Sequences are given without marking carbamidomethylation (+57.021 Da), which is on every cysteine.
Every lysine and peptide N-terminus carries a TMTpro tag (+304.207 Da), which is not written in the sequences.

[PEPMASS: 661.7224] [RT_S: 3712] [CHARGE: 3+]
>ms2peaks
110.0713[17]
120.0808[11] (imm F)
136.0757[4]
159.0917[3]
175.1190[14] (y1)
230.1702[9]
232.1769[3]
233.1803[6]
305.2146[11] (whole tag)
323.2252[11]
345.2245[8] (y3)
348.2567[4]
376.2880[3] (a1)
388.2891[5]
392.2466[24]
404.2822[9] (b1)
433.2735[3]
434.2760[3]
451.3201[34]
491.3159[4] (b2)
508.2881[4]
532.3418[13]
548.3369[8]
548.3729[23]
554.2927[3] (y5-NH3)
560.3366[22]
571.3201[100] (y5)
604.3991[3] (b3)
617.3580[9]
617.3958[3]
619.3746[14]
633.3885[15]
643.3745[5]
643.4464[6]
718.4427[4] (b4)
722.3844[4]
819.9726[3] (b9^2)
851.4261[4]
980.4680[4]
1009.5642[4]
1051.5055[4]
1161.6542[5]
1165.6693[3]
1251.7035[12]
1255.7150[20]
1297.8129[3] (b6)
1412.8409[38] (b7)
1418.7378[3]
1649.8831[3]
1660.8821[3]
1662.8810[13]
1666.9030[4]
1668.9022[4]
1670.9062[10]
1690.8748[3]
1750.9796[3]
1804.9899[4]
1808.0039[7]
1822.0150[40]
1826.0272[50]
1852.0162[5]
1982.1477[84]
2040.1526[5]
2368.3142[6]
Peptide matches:
1) VSLNFKDPEAVR, probability 99%
PTMs: only the fixed ones
Calculated monoisotopic mass: 1982.1446 Da
Precursor error: +0.4 ppm
Matched intensity: 28%
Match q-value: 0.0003
Protein: U6 small nuclear RNA (adenine-(43)-N(6))-methyltransferase (Mettl16, D3Z9M1)
Location: 42-53
Taxon: Rattus norvegicus
Residues whose order the peaks leave open: F5-K6, P8-E9, A10-V11
Probable co-eluting peptide: GSVAPSQAEEVDVFSR, 3+, precursor 661.34. Ions: y4 508.2881, b3 548.3369, b4 619.3746, y6 722.3844, y7 851.4261, y8 980.4680, y9 1051.5055

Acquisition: The sample is from Rattus norvegicus. Sample details: material: hippocampus; time: aged (70 weeks old at start); tmt mix: ethanol gavage and water gavage rats; fraction: 13. Proteolytic enzyme: trypsin. Data acquired on Q Exactive HF.